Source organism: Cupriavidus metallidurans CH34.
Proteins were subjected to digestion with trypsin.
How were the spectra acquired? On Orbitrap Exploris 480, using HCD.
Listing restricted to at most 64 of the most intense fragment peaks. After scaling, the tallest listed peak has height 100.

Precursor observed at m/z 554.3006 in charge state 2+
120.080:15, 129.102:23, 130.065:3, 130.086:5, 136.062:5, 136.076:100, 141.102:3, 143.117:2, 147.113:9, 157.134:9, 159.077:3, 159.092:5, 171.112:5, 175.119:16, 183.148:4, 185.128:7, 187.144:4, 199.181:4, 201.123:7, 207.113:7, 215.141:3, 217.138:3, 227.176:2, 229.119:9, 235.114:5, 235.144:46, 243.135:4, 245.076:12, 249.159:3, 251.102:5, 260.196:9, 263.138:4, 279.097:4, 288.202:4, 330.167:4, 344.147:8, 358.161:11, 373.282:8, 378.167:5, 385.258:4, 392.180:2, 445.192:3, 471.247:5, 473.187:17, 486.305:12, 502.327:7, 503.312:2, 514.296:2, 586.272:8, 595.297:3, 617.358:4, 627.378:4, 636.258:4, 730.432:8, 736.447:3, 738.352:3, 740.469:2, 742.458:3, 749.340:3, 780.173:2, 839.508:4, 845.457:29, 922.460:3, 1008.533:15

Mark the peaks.
147.113 y(1); 260.196 y(2); 373.282 y(3); 502.327 y(4); 617.358 y(5); 730.432 y(6); 845.457 y(7); 1008.533 y(8); 263.138 b(2); 378.167 b(3); 129.102 y(1)-H2O; 130.086 y(1)-NH3; 235.144 a(2); 199.181 int LL-CO; 201.123 int DL-CO; 215.141 int EL-CO; 227.176 int LL; 229.119 int DL; 243.135 int EL; 245.076 int DE; 251.102 int YD-CO; 279.097 int YD; 344.147 int DLD; 358.161 int LDE; 392.180 int YDL; 471.247 int LDEL; 473.187 int DLDE; 136.076 imm Y

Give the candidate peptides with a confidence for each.
#1 VYDLDELLK, probability 0.99

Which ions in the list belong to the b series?
b2 and b3.

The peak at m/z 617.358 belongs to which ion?
mz=617.358; ion=y(5); description=the last 5 residues (DELLK), charge 1+

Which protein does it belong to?
Protein-methionine-sulfoxide reductase catalytic subunit MsrP (yedY, Q1LI76), residues 125 to 133.